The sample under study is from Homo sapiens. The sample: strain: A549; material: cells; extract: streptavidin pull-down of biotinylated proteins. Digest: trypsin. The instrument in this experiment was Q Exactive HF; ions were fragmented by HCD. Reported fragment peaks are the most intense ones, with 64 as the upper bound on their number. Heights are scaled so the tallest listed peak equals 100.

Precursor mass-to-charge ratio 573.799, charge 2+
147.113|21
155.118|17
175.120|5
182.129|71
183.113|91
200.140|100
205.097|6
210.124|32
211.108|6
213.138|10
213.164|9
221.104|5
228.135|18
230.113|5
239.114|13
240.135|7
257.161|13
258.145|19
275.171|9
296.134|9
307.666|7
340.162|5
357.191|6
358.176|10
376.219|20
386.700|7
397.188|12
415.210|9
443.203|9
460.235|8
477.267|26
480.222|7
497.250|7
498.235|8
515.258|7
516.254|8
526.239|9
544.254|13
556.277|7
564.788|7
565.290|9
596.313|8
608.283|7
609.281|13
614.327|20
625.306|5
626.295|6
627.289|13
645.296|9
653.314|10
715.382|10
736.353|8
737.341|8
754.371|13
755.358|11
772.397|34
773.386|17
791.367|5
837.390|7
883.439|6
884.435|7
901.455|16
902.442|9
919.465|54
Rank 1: QVFGTHTTQK (firm)
Mods: none; Formula: C50H79N15O16; Matched intensity: 55%; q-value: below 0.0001; Source protein: Kinesin-like protein KIF23 (KIF23, Q02241); Species: Homo sapiens; Order not shown by the fragments: Q1-V2
Marked peaks: y1 147.113; a2 200.140; int FG 205.097; b2-H2O 210.124; b2-NH3 211.108; int TH-H2O 221.104; b2 228.135; int TQ 230.113; int TH 239.114; y2-H2O 257.161; y2-NH3 258.145; y2 275.171; int GTH 296.134; y5++ 307.666; int THT 340.162; b3-H2O 357.191; b3-NH3 358.176; y3 376.219; y7++ 386.700; int FGTH 443.203; y8++ 460.235; y4 477.267; b5-H2O 515.258; p-H2O++ 564.788; p-NH3++ 565.290; y5-H2O 596.313; y5 614.327; y6 715.382; y7 772.397; y8-H2O 901.455; y8-NH3 902.442; y8 919.465